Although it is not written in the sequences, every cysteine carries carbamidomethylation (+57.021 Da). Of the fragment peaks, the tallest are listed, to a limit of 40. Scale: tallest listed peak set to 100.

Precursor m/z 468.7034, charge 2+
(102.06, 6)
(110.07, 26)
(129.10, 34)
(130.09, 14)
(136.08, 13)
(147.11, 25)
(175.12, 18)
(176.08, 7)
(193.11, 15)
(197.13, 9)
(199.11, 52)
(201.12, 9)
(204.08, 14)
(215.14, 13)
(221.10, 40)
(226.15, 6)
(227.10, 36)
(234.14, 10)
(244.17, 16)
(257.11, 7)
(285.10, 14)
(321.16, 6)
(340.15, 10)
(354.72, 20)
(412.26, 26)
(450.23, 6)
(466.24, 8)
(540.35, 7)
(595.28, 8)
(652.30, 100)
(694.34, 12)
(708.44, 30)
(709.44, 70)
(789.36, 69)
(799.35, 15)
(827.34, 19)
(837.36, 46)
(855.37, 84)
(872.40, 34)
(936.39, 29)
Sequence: M[Oxidation]HGEQYR
How sure: 99%
PTMs: oxidation on M1 | Elemental formula: C38H57N13O13S | Bond coverage: 5 of 6 | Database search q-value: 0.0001 | Observed mass: 935.392 Da
Peak identities:
imm E 102.06
imm H 110.07
imm Y 136.08
y1 175.12
b2-CH4SO 221.10
a2 257.11
b2 285.10
y2-NH3 321.16
y3 466.24
y4 595.28
y5 652.30
y6 789.36
prec 936.39

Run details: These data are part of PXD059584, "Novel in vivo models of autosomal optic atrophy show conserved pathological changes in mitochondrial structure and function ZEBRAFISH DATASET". In terms of species, the sample is from Danio rerio. Conditions of this sample: material: larval heads. Enzyme used for proteolysis: trypsin. Spectra were acquired on Q Exactive. Fragments with a clear isotope pattern were recalculated as singly charged ions.